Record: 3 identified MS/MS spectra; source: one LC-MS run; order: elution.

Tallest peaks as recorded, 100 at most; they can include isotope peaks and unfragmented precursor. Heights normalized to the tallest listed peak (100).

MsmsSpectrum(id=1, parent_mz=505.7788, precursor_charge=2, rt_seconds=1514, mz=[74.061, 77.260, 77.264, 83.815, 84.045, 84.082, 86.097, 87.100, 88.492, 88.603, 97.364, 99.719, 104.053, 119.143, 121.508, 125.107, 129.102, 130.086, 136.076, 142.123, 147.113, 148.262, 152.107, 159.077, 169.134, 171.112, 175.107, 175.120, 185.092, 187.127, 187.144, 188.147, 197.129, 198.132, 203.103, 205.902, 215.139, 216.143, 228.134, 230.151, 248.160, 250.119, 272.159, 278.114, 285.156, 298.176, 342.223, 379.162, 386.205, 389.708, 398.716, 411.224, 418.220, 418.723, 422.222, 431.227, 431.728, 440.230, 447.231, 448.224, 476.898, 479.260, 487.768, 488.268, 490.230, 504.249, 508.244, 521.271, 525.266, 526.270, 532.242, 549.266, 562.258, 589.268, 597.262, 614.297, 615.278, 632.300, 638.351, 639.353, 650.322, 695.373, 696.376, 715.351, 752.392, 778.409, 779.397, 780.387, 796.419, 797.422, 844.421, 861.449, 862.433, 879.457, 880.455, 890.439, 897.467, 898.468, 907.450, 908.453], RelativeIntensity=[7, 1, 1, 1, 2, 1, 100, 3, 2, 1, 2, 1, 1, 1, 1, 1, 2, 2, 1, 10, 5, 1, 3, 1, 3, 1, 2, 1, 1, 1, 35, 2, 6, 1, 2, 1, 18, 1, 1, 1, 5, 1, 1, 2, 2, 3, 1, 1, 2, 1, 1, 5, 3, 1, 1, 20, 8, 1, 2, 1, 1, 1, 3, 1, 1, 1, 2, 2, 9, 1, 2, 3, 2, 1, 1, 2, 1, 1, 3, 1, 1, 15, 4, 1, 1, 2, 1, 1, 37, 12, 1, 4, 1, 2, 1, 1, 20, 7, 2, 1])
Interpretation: ITTGINYTK, probability 0.99
Backbone bonds with an ion: 8 of 8 | Species: Paracoccus denitrificans | Observed mass: 1009.543 Da
Fragment assignments: y1 = 147.113, y2 = 248.160, y3 = 411.224, y4 = 525.266, y5 = 638.351, y6 = 695.373, y7 = 796.419, y7 2+ = 398.716, y8 = 897.467, b2 = 215.139, y1-H2O = 129.102, y1-NH3 = 130.086, y2-H2O = 230.151, y4-NH3 = 508.244, y7-H2O = 778.409, y7-NH3 = 779.397, y7-H2O 2+ = 389.708, y8-H2O = 879.457, y8-H2O 2+ = 440.230, b2-H2O = 197.129, b3-H2O = 298.176, a2 = 187.144, internal TG = 159.077, internal GI = 171.112, internal TT-CO = 175.107, internal TT-H2O = 185.092, internal TT = 203.103, internal IN = 228.134, internal NY-CO = 250.119, internal TGI = 272.159, internal NY = 278.114, internal GIN = 285.156, internal NYT = 379.162, internal TGIN = 386.205, imm T = 74.061, imm K-NH3 = 84.082, imm L/I = 86.097, imm Y = 136.076, imm L/I isotope = 87.100, a2 isotope = 188.147, b2-H2O isotope = 198.132, b2 isotope = 216.143, y4 isotope = 526.270, y5 isotope = 639.353, y6 isotope = 696.376, y7 isotope = 797.422, y8-H2O isotope = 880.455, y8 isotope = 898.468

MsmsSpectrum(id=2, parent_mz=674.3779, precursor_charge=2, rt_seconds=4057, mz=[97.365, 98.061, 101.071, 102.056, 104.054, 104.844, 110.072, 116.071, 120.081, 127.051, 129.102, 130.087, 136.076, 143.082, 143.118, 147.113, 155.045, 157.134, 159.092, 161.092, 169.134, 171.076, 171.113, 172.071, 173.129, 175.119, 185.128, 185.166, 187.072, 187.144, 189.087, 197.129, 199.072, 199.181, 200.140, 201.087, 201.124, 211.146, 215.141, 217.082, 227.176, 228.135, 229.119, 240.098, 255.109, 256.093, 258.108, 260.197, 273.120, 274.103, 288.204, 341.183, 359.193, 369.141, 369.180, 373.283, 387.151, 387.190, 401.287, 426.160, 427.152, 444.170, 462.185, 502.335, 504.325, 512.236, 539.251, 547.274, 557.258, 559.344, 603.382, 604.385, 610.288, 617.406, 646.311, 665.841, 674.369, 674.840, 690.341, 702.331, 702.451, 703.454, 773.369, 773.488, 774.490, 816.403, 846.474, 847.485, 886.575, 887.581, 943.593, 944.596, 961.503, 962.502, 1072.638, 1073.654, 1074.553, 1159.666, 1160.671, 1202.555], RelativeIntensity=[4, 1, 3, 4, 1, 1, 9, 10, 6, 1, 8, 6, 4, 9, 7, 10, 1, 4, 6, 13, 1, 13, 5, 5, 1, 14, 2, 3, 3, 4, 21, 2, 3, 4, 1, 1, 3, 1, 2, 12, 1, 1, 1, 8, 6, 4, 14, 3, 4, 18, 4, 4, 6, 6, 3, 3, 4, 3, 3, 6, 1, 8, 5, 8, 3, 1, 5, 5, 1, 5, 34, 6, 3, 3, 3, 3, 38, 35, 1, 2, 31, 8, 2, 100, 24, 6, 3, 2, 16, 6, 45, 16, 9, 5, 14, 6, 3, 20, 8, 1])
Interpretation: STSEGIAVTTLLR, probability 0.99
Backbone bonds with an ion: 11 of 12 | Species: Paracoccus denitrificans | Observed mass: 1346.741 Da
Fragment assignments: y1 = 175.119, y2 = 288.204, y3 = 401.287, y4 = 502.335, y5 = 603.382, y6 = 702.451, y7 = 773.488, y8 = 886.575, y9 = 943.593, y10 = 1072.638, y11 = 1159.666, b2 = 189.087, b5 = 462.185, b2-H2O = 171.076, b3-H2O = 258.108, b4-H2O = 387.151, b5-H2O = 444.170, b6-H2O = 557.258, a2 = 161.092, internal GI-CO = 143.118, internal IA-CO = 157.134, internal GI = 171.113, internal VT-CO = 173.129, internal IA = 185.128, internal EG = 187.072, internal TL-CO = 187.144, internal TL-H2O = 197.129, internal SE-H2O = 199.072, internal LL-CO = 199.181, internal VT = 201.124, internal TL = 215.141, internal SE = 217.082, internal LL = 227.176, internal SEG-H2O = 256.093, internal SEG = 274.103, internal SEGI = 387.190, imm E = 102.056, y5 isotope = 604.385, y6 isotope = 703.454, y7 isotope = 774.490, y8 isotope = 887.581, y9 isotope = 944.596, y11 isotope = 1160.671

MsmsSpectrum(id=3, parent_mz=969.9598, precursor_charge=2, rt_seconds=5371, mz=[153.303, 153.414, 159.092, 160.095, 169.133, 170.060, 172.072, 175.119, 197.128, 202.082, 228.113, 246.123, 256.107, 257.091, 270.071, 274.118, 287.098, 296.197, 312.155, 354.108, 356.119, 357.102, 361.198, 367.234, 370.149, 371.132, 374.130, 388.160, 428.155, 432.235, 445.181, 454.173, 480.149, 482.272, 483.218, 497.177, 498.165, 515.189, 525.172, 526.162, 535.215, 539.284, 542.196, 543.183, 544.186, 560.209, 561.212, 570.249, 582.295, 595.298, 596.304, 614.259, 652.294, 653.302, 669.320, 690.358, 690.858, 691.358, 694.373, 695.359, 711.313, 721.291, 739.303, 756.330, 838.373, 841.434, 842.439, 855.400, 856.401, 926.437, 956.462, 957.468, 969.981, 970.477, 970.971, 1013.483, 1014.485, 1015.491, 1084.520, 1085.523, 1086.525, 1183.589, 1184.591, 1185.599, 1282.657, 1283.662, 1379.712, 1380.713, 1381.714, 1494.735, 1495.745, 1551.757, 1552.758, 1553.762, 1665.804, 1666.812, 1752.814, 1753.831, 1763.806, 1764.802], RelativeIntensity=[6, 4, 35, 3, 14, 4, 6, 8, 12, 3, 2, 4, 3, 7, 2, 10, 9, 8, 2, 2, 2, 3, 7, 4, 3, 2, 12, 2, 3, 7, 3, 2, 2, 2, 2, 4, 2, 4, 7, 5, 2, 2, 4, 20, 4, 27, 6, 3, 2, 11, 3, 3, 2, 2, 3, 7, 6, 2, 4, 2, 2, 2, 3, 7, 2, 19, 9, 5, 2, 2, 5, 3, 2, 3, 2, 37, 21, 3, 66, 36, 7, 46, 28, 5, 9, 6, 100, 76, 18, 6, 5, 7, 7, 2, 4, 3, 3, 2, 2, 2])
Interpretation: WSNGDPVVAGDFVYAWR, probability 0.99
Backbone bonds with an ion: 15 of 16 | Observed mass: 1937.905 Da
Fragment assignments: y1 = 175.119, y2 = 361.198, y3 = 432.235, y4 = 595.298, y5 = 694.373, y6 = 841.434, y7 = 956.462, y8 = 1013.483, y9 = 1084.520, y10 = 1183.589, y11 = 1282.657, y12 = 1379.712, y12 2+ = 690.358, y13 = 1494.735, y14 = 1551.757, y15 = 1665.804, b2 = 274.118, b3 = 388.160, b4 = 445.181, b5 = 560.209, b7 = 756.330, b8 = 855.400, b9 = 926.437, b2-H2O = 256.107, b3-H2O = 370.149, b3-NH3 = 371.132, b4-NH3 = 428.155, b5-H2O = 542.196, b5-NH3 = 543.183, b7-NH3 = 739.303, b8-NH3 = 838.373, a2 = 246.123, internal PV-CO = 169.133, internal NG = 172.072, internal PV = 197.128, internal SN = 202.082, internal NGD = 287.098, internal PVV = 296.197, internal DPV = 312.155, internal PVVA = 367.234, internal SNGD = 374.130, internal PVVAGD = 539.284, imm W = 159.092, imm W isotope = 160.095, b5-NH3 isotope = 544.186, b5 isotope = 561.212, y4 isotope = 596.304, y12 2+ isotope = 690.858, y12 2+ 2nd isotope = 691.358, y6 isotope = 842.439, b8 isotope = 856.401, y7 isotope = 957.468, y8 isotope = 1014.485, y8 2nd isotope = 1015.491, y9 isotope = 1085.523, y9 2nd isotope = 1086.525, y10 isotope = 1184.591, y10 2nd isotope = 1185.599, y11 isotope = 1283.662, y12 isotope = 1380.713, y12 2nd isotope = 1381.714, y13 isotope = 1495.745, y14 isotope = 1552.758, y14 2nd isotope = 1553.762, y15 isotope = 1666.812

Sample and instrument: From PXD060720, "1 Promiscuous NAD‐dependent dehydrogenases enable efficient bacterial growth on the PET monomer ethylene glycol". The origin of the sample is Paracoccus denitrificans SD1. The sample: material: cells. Proteins were digested with trypsin. Instrument and fragmentation method: Orbitrap Exploris 480, HCD.